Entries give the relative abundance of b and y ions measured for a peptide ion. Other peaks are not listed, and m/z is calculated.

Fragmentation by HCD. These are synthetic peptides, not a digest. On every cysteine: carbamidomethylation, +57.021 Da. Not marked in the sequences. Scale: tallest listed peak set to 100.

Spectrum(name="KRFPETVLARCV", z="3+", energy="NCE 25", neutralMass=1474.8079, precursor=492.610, moz=np.array([118.086,278.117,309.673,329.687,359.207,380.211,409.731,429.745,434.218,474.253,486.287,505.255,521.806,596.313,599.856,618.339,658.367,674.364,679.872,717.408,759.415,818.455,858.483]), RelativeIntensity=np.array([12,2,22,13,7,25,4,70,13,3,32,67,3,2,2,100,11,3,4,17,62,7,9]), label=["y1","y2","y5++","b5++","y6++","b6++","y7++","b7++","y3","y8++","b8++","y4","b9++","y10++","b10++","y5","b5","y11++","b11++","y6","b6","y7","b7"])

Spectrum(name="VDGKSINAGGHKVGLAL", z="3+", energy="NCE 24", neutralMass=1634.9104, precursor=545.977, moz=np.array([132.102,203.139,215.103,357.693,369.237,426.259,575.341,582.810,618.857,632.344,682.904,711.415,714.378,717.397,752.915,768.928,794.488]), RelativeIntensity=np.array([90,53,35,8,20,18,13,14,55,16,13,75,12,77,100,81,13]), label=["y1","y2","b2","b7++","y7++","y9++","y12++","b12++","y13++","b13++","y14++","y15++","b7","b15++","b16++","y16++","y8"])

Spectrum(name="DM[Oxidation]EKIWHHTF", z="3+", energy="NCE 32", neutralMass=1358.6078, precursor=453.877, moz=np.array([166.086,263.070,267.134,364.169,392.112,404.193,420.711,484.759,541.252,549.280,633.291,727.331,840.415,956.429]), RelativeIntensity=np.array([100,16,31,4,13,38,7,4,27,10,6,13,9,8]), label=["y1","b2","y2","y5++","b3","y3","y6++","y7++","y4","y8++","b5","y5","y6","b7"])

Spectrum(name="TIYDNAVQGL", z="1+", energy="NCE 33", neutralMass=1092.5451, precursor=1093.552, moz=np.array([132.102,215.139,317.182,378.202,493.229,607.272,678.309,777.378]), RelativeIntensity=np.array([10,66,25,6,21,17,100,9]), label=["y1","b2","y3","b3","b4","b5","b6","b7"])

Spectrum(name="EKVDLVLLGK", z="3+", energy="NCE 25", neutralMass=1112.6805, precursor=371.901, moz=np.array([147.113,159.113,204.134,215.655,258.145,265.189,317.218,357.213,430.302,472.240,529.371,585.324,684.393,797.477]), RelativeIntensity=np.array([19,1,54,11,7,2,57,2,100,9,13,30,13,2]), label=["y1","y3++","y2","y4++","b2","y5++","y3","b3","y4","b4","y5","b5","b6","b7"])

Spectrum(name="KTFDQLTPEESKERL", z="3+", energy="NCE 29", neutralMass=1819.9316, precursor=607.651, moz=np.array([132.102,230.150,288.203,310.656,316.690,381.211,417.246,417.721,494.259,544.783,601.325,620.304,632.373,665.354,722.868,733.388,761.415,796.402,834.436,846.926,890.458,987.511,1060.531,1088.558,1201.642]), RelativeIntensity=np.array([6,6,3,5,14,5,7,17,100,17,5,24,22,9,11,26,28,17,27,21,15,87,3,17,4]), label=["y1","b2","y2","b5++","y5++","y6++","y3","b7++","y8++","y9++","y10++","b5","y5","y11++","y12++","b6","y6","y13++","b7","y14++","y7","y8","b9","y9","y10"])

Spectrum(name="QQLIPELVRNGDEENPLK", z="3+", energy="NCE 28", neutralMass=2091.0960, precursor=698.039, moz=np.array([147.113,257.124,357.250,370.208,471.293,483.293,586.289,600.335,635.823,692.365,729.378,756.886,805.413,861.955,868.434,901.426,918.497,982.526]), RelativeIntensity=np.array([2,4,4,3,2,1,1,1,2,80,2,2,100,10,1,1,15,2]), label=["y1","b2","y3","b3","y4","b4","y10++","y5","y11++","y12++","y6","y13++","y14++","y15++","b15++","y8","y16++","y17++"])

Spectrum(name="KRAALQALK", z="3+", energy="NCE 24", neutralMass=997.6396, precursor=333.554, moz=np.array([147.113,260.197,270.684,331.234,370.232,435.780,459.293,540.362]), RelativeIntensity=np.array([100,32,34,75,31,32,66,24]), label=["y1","y2","b5++","y3","b7++","y8++","y4","b5"])

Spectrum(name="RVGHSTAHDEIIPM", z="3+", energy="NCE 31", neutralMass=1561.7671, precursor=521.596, moz=np.array([150.058,247.111,256.177,360.195,423.720,450.257,481.234,545.755,602.297,638.337,658.839,709.374,846.433,961.460,1090.502,1203.587]), RelativeIntensity=np.array([2,83,1,1,4,1,20,100,55,1,8,3,1,1,1,1]), label=["y1","y2","b2","y3","b8++","b4","b9++","b10++","b11++","b6","b12++","b7","b8","b9","b10","b11"])

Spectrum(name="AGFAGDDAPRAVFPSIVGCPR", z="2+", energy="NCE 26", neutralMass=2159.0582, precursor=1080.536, moz=np.array([175.119,272.172,489.224,705.284,728.398,763.917,821.430,885.461,942.973,944.954,958.438,1016.507,1032.530,1045.018,1128.543,1131.598,1202.635,1275.612,1572.781,1671.849,1888.901]), RelativeIntensity=np.array([2,4,1,2,8,100,50,6,1,1,2,4,4,1,1,2,2,3,2,1,2]), label=["y1","y2","y4","b8","y13++","y14++","y15++","y8","y18++","b19++","b10","y19++","y9","y20++","b12","y10","y11","b13","b16","b17","b19"])

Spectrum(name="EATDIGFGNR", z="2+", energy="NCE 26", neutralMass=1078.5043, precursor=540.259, moz=np.array([175.119,201.087,289.162,302.135,332.182,346.183,389.696,417.162,440.220,475.738,493.252,530.246,550.273,587.267,663.357,734.336,778.384,879.432,950.469]), RelativeIntensity=np.array([2,7,2,2,2,16,1,8,4,1,13,5,100,1,17,1,13,15,1]), label=["y1","b2","y2","b3","y6++","y3","y7++","b4","y8++","y9++","y4","b5","y5","b6","y6","b7","y7","y8","y9"])